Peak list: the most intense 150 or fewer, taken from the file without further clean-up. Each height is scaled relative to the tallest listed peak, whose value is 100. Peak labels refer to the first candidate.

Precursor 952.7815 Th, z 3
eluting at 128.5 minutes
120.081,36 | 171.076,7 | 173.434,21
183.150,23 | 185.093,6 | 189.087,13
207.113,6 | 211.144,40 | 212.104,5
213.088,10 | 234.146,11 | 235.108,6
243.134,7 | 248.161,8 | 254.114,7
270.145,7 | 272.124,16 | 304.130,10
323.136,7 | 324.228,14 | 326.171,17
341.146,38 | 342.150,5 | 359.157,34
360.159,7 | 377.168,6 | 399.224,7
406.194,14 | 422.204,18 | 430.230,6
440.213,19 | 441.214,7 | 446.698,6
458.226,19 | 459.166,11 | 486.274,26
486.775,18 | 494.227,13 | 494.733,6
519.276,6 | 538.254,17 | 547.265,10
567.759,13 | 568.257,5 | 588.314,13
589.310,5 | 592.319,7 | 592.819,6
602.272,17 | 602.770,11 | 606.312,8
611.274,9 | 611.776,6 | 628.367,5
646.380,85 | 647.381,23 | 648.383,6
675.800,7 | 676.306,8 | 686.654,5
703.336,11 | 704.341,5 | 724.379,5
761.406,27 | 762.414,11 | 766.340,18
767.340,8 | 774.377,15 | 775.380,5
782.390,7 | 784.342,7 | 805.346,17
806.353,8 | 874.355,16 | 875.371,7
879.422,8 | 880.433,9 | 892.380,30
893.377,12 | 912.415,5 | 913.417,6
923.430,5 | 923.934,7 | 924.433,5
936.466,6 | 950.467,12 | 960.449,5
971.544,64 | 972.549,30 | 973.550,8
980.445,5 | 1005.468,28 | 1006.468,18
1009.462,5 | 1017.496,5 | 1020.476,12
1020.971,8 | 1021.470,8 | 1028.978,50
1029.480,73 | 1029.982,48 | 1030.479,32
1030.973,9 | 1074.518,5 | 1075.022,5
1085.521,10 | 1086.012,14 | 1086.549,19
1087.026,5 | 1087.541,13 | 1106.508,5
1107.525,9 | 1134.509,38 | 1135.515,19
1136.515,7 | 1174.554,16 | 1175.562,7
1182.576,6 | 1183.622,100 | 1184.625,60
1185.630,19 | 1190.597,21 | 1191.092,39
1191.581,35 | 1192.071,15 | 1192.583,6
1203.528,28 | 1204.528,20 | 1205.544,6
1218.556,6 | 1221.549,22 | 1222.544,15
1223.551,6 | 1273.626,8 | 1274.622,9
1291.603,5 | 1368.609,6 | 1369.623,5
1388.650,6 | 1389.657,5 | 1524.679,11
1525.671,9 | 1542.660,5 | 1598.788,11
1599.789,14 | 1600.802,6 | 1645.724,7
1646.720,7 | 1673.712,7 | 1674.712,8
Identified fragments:
* 248.16 = y2 +TK
* 646.38 = y6
* 761.41 = y7 +D
* 971.54 = y9 +PI
* 486.27 = y9(2+)
* 1183.62 = y11 +PD
* 592.32 = y11(2+)
* 547.27 = b4
* 676.31 = b5 +E
* 805.35 = b6 +E
* 892.38 = b7 +S
* 446.70 = b7(2+)
* 1005.47 = b8 +L
* 1134.51 = b9 +E
* 567.76 = b9(2+)
* 1221.55 = b10 +S
* 611.27 = b10(2+)
* 1368.61 = b11 +F
* 1542.66 = b13 +SS
* 1673.71 = b14 +M
* 628.37 = y6-H2O
* 1017.50 = y19-H2O(2+)
* 494.23 = b8-H2O(2+)
* 1203.53 = b10-H2O
* 602.27 = b10-H2O(2+)
* 675.80 = b11-H2O(2+)
* 1524.68 = b13-H2O
* 1106.51 = a9
* 1645.72 = a14
* 183.15 = int PI-CO
* 185.09 = int PD-CO
* 207.11 = int SF-CO
* 211.14 = int PI
* 213.09 = int PD
* 235.11 = int SF
* 243.13 = int LE
* 326.17 = int DPI
* 399.22 = int PTTV
* 538.25 = int PDPID
* 120.08 = imm. F
* 486.78 = y9(2+) M+1
* 494.73 = b8-H2O(2+) M+1
* 568.26 = b9(2+) M+1
* 592.82 = y11(2+) M+1
* 602.77 = b10-H2O(2+) M+1
* 611.78 = b10(2+) M+1
* 647.38 = y6 M+1
* 648.38 = y6 M+2
* 762.41 = y7 M+1
* 806.35 = b6 M+1
* 893.38 = b7 M+1
* 972.55 = y9 M+1
* 973.55 = y9 M+2
* 1006.47 = b8 M+1
* 1135.52 = b9 M+1
* 1136.52 = b9 M+2
* 1184.63 = y11 M+1
* 1185.63 = y11 M+2
* 1204.53 = b10-H2O M+1
* 1222.54 = b10 M+1
* 1223.55 = b10 M+2
* 1369.62 = b11 M+1
* 1525.67 = b13-H2O M+1
* 1646.72 = a14 M+1
* 1674.71 = b14 M+1
Candidate: RQFDEESLESFSSMPDPIDPTTVTK
Estimated confidence: 99%
Could also be: -
PTMs: none
Chemical formula: C123H190N30O46S
Cleavages seen: 14 of 24
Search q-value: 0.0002
Protein: Pericentriolar material 1 protein (Pcm1, Q9R0L6)
Location: 1248-1272
Another precursor seems to contribute: STTSVPLLPNSC[Carbamidomethyl]PLDVSHAIC[Carbamidomethyl]SIGDSK/3 at m/z 952.47, with b2 189.09, y2 234.15, b4 377.17, y4 406.19, y5 519.28, y6 606.31, y7 766.34, y8 879.42, y9 950.47, y11 1174.55, y12 1273.63, y13 1388.65, y15 1598.79

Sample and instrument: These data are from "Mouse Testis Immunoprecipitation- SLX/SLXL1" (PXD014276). Sample species: Mus musculus. Conditions of this sample: material: testis lysate; treatment: SLX/SLXL1 antibody immunoprecipitation. Enzyme used for proteolysis: trypsin. Peptides were fragmented with HCD.